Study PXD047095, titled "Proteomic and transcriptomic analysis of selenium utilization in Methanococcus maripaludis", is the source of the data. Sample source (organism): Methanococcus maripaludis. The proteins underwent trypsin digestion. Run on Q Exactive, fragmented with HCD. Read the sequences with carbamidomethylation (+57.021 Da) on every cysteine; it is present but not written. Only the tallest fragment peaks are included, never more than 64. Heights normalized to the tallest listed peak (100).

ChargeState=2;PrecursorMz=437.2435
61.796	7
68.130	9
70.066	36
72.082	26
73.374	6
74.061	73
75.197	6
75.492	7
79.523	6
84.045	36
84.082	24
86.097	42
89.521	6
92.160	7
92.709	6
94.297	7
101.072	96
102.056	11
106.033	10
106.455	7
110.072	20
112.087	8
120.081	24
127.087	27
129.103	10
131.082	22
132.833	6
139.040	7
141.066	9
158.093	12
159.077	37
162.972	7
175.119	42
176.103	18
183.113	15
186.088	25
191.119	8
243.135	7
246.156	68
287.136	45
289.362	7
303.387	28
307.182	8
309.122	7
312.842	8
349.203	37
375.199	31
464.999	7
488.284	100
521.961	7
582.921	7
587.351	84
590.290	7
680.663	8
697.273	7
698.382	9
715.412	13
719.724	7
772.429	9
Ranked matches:
1. TGQVLEAR: 99%
PTMs: none; Elemental formula: C36H64N12O13; Monoisotopic mass: 872.4716 Da; Precursor error: +1.0 ppm; Backbone bonds with an ion: 7 of 7; Protein match: A-type ATP synthase subunit B (atpB, Q6LYE6); Protein positions: 46-53; Protein's organism: Methanococcus maripaludis; Observed mass: 872.472 Da
Annotation:
- y1, 175.119
- y2, 246.156
- y3, 375.199
- y4, 488.284
- y5, 587.351
- y6, 715.412
- y7, 772.429
- b2, 159.077
- b3, 287.136
- y1-NH3, 158.093
- y6-NH3, 698.382
- y6-H2O++, 349.203
- b2-H2O, 141.066
- a1, 74.061
- a2, 131.082
- internal GQ, 186.088
- internal LE, 243.135
- imm(V), 72.082
- imm(E-H2O), 84.045
- imm(L/I), 86.097
- imm(Q), 101.072
- imm(E), 102.056
- imm(R-NH3), 112.087